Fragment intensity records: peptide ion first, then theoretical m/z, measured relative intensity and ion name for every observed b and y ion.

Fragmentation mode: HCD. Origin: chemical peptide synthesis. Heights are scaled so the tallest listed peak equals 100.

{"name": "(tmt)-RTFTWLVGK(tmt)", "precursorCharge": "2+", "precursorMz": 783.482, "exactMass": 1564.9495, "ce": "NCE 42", "m_z": [376.276,386.271,433.297,461.261,532.366,634.387,645.450,735.435,831.529,921.514,932.577,1034.599,1180.693,1190.688], "intensity": [69,43,100,9,53,8,45,11,21,13,10,9,16,11], "ion": ["y1","b1","y2","b5++","y3","b3","y4","b4","y5","b5","y6","b6","y8","b8"]}

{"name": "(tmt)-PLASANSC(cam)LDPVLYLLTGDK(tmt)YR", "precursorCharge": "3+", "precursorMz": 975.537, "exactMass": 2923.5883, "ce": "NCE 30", "m_z": [175.119,327.223,338.182,348.224,440.307,511.344,541.314,597.856,598.376,669.413,679.388,695.440,735.930,783.456,785.464,810.467,833.990,867.489,870.488,968.536], "intensity": [38,7,9,54,63,76,12,17,64,52,16,54,20,61,7,13,100,26,45,49], "ion": ["y1","b1","y2","y3++","b2","b3","y7++","y8++","b4","b5","y9++","y3","y10++","b6","y11++","y4","y12++","y5","b7","y6"]}

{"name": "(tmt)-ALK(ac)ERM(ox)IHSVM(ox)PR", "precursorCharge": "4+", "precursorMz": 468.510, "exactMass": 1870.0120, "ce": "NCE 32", "m_z": [175.119,259.641,272.172,290.518,292.702,301.207,303.157,339.530,371.687,386.867,419.207,422.911,428.229,435.274,451.922,484.945,508.792,518.276,533.956,565.334,584.397,605.308,633.863,677.379,713.440,742.366], "intensity": [14,7,45,3,4,11,10,5,11,4,78,68,4,24,56,5,48,51,13,96,5,100,39,5,4,5], "ion": ["y1","y4++","y2","b5+++","b3++","b1","y5++","b6+++","y6++","y9+++","y3","b8+++","y7++","b5++","b9+++","b10+++","b6++","y4","b11+++","b7++","b3","y5","b8++","b9++","b4","y6"]}

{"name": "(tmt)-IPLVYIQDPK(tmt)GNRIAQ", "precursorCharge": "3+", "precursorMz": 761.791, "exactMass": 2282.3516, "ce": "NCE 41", "m_z": [147.076,218.114,343.254,440.307,487.299,508.314,553.391,556.841,601.342,614.354,652.460,658.363,678.383,734.925,815.523,865.991,922.533,928.607,971.060,1112.674,1171.692,1227.701,1355.759,1468.843,1631.907], "intensity": [4,3,66,4,2,1,17,100,1,2,18,4,2,2,9,2,1,2,6,24,4,2,2,2,1], "ion": ["y1","y2","b1","b2","y4","y7++","b3","y8++","y5","y9++","b4","y6","y10++","y11++","b5","y13++","y14++","b6","y15++","y8","b8","y9","y10","y11","y12"]}

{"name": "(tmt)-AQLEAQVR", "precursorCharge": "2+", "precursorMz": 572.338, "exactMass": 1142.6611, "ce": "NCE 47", "m_z": [175.119,274.187,301.207,402.246,429.266,473.283,542.350,602.326,671.393,715.410,742.430,843.468,870.488], "intensity": [100,16,47,7,93,48,50,9,70,8,26,8,9], "ion": ["y1","y2","b1","y3","b2","y4","b3","y5","b4","y6","b5","y7","b6"]}

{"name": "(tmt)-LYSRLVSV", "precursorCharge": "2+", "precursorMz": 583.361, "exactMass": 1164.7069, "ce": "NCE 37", "m_z": [118.086,205.118,343.254,375.229,431.771,481.305,506.318,524.821,573.372,593.350,660.404,823.467], "intensity": [17,85,67,100,36,53,58,61,6,27,21,58], "ion": ["y1","y2","b1","b4++","b5++","b6++","b2","b7++","y5","b3","y6","y7"]}

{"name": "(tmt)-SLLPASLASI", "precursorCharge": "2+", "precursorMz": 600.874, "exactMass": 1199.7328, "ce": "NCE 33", "m_z": [132.102,219.134,290.171,430.286,543.370,658.377,711.460,798.492,911.576,982.613,1069.646], "intensity": [13,46,6,11,100,2,33,95,29,20,5], "ion": ["y1","y2","y3","b2","b3","y7","b5","b6","b7","b8","b9"]}

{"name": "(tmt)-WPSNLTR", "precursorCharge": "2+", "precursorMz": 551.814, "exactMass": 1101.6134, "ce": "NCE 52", "m_z": [175.119,276.167,389.251,416.250,503.294,590.326,600.334,687.378,714.377], "intensity": [100,16,14,73,4,5,13,18,12], "ion": ["y1","y2","y3","b1","y4","y5","b3","y6","b4"]}

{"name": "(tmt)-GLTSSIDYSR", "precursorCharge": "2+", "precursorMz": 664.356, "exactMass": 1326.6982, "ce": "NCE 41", "m_z": [175.119,262.151,287.192,400.276,425.214,501.323,540.241,588.355,653.325,675.387,740.357,788.472,827.389,903.498,928.437,1041.521,1066.562], "intensity": [52,10,28,20,100,17,7,21,3,40,4,8,8,55,9,3,2], "ion": ["y1","y2","b1","b2","y3","b3","y4","b4","y5","b5","y6","b6","y7","b7","y8","y9","b8"]}